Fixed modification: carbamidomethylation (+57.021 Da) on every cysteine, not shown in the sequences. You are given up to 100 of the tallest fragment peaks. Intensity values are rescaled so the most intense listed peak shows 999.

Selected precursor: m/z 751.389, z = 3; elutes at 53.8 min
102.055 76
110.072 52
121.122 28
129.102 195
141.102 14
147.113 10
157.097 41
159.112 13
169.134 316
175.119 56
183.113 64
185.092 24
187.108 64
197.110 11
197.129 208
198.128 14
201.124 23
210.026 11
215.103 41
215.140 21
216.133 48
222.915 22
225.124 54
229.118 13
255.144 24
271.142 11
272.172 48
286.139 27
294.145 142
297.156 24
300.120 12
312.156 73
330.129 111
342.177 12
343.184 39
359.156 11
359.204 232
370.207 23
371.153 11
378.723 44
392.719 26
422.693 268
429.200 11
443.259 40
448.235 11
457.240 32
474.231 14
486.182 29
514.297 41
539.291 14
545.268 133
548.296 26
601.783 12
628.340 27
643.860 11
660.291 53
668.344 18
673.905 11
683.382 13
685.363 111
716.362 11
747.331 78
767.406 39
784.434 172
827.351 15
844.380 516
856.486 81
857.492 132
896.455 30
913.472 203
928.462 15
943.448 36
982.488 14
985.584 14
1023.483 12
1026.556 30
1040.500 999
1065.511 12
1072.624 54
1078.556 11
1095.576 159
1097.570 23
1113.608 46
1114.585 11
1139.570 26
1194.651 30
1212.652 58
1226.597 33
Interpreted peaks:
175.119 y1+ +R
272.172 y2+ +P
359.204 y3+ +S
474.231 y4+ +D
545.268 y5+ +A
660.291 y6+ +D
747.331 y7+ +S
844.380 y8+ +P
422.693 y8++
943.448 y9+ +V
1040.500 y10+ +P
1139.570 y11+ +V
1226.597 y12+ +S
443.259 b4+
514.297 b5+ +A
628.340 b6+ +N
685.363 b7+ +G
343.184 b7++
784.434 b8+ +V
392.719 b8++
913.472 b9+ +E
457.240 b9++
1026.556 b10+ +I
1212.652 b12+ +SV
255.144 y2-NH3+
342.177 y3-NH3+
827.351 y8-NH3+
1023.483 y10-NH3+
767.406 b8-NH3+
896.455 b9-NH3+
448.235 b9-H2O++
1095.576 b11-H2O+
548.296 b11-H2O++
1194.651 b12-H2O+
982.488 b20-NH3++
129.102 internal GV-CO
157.097 internal GV
159.112 internal SV-CO
169.134 internal VP-CO
183.113 internal IS-H2O
185.092 internal PS
187.108 internal SV
197.129 internal VP
201.124 internal IS
229.118 internal VE
271.142 internal NGV
286.139 internal GVE
300.120 internal PSD
371.153 internal PSDA
486.182 internal PSDAD
102.055 immonium E
Match: KQSVANGVEISVPVPSDADSPR (almost certain, 99%)
Mods: none
Backbone bonds with an ion: 18 of 21
From protein: AP-1 complex subunit mu-2 (AP1M2, Q9Y6Q5)
Location: 303-324
Species: Homo sapiens

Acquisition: The material is from Homo sapiens. Recorded for this sample: material: colon tissue; method: LC-MS/MS, Q Exactive HF. Digest: trypsin. MS2 fragmentation method: HCD.